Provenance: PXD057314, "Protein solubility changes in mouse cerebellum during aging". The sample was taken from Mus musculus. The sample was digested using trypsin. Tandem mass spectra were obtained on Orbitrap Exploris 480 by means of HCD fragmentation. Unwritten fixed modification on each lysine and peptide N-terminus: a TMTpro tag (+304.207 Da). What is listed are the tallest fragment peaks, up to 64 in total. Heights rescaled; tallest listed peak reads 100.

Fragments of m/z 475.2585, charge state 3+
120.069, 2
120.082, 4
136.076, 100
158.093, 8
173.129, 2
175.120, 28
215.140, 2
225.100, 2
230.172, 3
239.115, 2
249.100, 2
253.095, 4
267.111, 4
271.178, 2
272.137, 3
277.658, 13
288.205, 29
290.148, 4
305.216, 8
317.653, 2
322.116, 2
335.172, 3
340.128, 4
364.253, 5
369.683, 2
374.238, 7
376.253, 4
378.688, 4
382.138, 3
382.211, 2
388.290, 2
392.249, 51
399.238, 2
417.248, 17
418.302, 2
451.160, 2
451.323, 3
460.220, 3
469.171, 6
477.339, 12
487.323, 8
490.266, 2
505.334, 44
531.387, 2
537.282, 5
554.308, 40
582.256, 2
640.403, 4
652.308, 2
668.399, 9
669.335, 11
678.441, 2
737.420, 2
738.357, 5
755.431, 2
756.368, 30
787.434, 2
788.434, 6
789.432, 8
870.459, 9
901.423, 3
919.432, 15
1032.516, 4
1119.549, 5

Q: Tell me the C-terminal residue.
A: Arginine (R).

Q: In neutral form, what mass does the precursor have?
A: 1422.754 Da, where the mass equals 3 times (m/z − 1.00728).

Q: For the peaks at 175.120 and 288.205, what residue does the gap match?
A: The peaks are 113.085 apart, matching leucine or isoleucine (L/I) with residue mass 113.084.

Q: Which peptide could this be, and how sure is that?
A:
1. SLYSDHELR (secure)

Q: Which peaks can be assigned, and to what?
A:
136.076  immonium Y
392.249  b1
505.334  b2
554.308  y4
756.368  y6
288.205  y2
175.120  y1
417.248  y3
919.432  y7
277.658  y4 2+
477.339  a2
669.335  y5
668.399  b3
870.459  b5
158.093  y1-NH3
487.323  b2-H2O
305.216  tag ion
469.171  int SDHE
537.282  y4-NH3
738.357  y6-H2O
364.253  a1
1032.516  y8
378.688  y6 2+
253.095  int DH
640.403  a3
340.128  int SDH
267.111  int HE
335.172  y5 2+
901.423  y7-H2O
382.138  int DHE
460.220  y7 2+
369.683  y6-H2O 2+
399.238  y3-H2O
225.100  int DH-CO
239.115  int HE-CO
322.116  int SDH-H2O
271.178  y2-NH3
249.100  int HE-H2O
755.431  b4
737.420  b4-H2O
652.308  y5-NH3